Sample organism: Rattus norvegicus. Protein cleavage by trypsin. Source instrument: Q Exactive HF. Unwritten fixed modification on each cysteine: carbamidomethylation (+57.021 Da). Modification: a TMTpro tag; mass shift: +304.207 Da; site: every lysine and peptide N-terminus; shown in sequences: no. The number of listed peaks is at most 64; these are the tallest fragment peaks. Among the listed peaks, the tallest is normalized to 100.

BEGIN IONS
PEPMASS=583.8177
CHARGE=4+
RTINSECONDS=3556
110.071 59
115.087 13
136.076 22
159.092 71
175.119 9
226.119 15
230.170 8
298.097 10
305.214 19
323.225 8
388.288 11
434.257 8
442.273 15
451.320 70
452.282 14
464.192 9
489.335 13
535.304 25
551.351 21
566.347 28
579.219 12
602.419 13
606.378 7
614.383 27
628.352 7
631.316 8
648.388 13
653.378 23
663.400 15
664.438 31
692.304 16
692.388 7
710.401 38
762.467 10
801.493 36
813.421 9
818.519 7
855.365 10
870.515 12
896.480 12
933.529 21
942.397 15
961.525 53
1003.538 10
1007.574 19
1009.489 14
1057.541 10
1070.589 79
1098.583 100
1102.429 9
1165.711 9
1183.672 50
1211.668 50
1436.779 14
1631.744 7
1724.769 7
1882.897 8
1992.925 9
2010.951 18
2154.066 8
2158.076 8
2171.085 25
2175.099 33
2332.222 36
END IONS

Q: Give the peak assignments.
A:
451.320: y1
566.347: y2
653.378: y3
710.401: y4
896.480: y5
452.282: b1
551.351: b2
664.438: b3
801.493: b4
961.525: b5
1098.583: b6
1211.668: b7
1436.779: b9
692.388: y4-H2O
933.529: a5
1070.589: a6
1183.672: a7
226.119: internal PQ
298.097: internal HC
110.071: Imm-H
159.092: Imm-W
305.214: intact tag

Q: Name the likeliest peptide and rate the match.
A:
  FVIHCHIPQWGSDK 99%

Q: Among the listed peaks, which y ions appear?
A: y1, y2, y3, y4 and y5.

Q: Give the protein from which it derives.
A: Core histone macro-H2A (Macroh2a2, B1WC28), residues 272 to 285; the same sequence is also encoded elsewhere (other genes: 1).

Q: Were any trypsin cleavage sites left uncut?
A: No missed cleavages.

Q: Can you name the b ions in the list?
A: b1, b2, b3, b4, b5, b6, b7 and b9.